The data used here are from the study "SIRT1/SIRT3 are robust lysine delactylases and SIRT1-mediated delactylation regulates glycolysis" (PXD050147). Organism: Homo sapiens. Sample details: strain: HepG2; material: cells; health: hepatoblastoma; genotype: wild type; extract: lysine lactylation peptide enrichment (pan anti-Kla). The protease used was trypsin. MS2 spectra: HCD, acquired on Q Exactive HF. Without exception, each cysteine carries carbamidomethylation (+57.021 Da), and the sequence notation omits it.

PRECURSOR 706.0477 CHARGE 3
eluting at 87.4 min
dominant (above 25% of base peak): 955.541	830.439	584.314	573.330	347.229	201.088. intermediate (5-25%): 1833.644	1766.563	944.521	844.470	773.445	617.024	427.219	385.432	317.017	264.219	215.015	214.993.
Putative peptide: KPYVLNDLEAEASLPEK(lac)K
ID confidence: outside chance, 35%
Other candidates: none
Neutral mass: 2115.121 Da
Assignments:
201.088,int(EA)
347.229,y2
427.219,int(PEK(lac))
573.330,y4
773.445,y6
830.439,b7
844.470,y7